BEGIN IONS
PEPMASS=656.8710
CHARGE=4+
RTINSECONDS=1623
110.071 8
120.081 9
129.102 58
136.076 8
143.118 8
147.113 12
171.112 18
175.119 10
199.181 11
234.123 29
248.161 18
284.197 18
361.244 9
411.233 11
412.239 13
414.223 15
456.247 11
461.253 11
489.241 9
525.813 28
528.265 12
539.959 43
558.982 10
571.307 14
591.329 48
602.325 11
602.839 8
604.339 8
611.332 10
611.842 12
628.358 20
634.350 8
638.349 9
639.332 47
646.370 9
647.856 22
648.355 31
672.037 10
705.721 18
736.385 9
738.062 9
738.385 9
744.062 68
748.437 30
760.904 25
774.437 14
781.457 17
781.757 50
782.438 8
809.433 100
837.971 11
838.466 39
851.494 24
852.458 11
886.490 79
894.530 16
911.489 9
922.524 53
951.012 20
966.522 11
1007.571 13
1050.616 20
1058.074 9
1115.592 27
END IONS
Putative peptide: ITEQVPLIIPPNEQNSKYLATKK
Estimated probability: 90%
Molecular formula: C119H198N30O36
Precursor error: -1.4 ppm
Organism: Akkermansia muciniphila
Neutral mass: 2623.455 Da
Fragment annotation:
147.11 y1
760.90 y13(2+)
809.43 y14(2+)
539.96 y14(3+)
922.52 y16(2+)
571.31 b5
781.46 b7
894.53 b8
129.10 y1-18
136.08 Y immonium

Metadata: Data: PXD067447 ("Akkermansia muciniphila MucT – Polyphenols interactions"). The sample is from Akkermansia muciniphila ATCC BAA-835. The sample: strain: MucT (ATCC BAA-835); material: cells; medium: basal medium; treatment: vehicle control; time: 21 h. The proteins were cleaved with trypsin. Data were collected with HCD fragmentation on Orbitrap Exploris 480.